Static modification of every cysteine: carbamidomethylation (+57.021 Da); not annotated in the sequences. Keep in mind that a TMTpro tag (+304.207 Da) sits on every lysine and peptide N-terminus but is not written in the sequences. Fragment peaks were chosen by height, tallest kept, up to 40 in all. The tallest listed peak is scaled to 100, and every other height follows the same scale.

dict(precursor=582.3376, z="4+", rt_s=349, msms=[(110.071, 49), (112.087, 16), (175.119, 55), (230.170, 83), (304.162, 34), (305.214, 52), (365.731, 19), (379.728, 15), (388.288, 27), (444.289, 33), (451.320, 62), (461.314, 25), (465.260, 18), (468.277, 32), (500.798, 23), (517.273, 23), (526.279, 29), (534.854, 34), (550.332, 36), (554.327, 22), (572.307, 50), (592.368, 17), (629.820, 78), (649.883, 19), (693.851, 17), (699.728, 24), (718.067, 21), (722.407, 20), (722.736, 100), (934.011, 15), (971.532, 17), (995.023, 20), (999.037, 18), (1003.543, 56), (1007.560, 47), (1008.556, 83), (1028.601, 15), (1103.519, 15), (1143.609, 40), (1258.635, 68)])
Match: RPAENGVDDQGKK (99%)
Molecular formula: C81[13C]21H171N23[15N]6O31; Calculated monoisotopic mass: 2325.3222 Da; Taxon: Mus musculus; Order taken from the database: P2-E4, N5-G6, G11-K12
Fragment ions: 451.320 [y1]; 534.854 [y4++]; 592.368 [y5++]; 649.883 [y6++]; 461.314 [b1]; 379.728 [b4++]; 465.260 [b6++]; 1143.609 [b8]; 572.307 [b8++]; 1258.635 [b9]; 629.820 [b9++]; 693.851 [b10++]; 112.087 [imm. R-NH3]; 305.214 [intact tag]

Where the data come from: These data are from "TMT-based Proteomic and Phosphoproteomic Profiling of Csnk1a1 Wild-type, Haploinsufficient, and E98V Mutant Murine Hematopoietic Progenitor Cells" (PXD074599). Taxon: Mus musculus. Sample details: material: hematopoietic progenitor cells; extract: total proteome; mixed genotypes: Csnk1a1 wild type, heterozygous floxed, haploinsufficient, E98V mutant; fraction: 28. Enzymatic digestion was performed using trypsin. Tandem mass spectra were obtained on Orbitrap Exploris 480 by means of HCD fragmentation.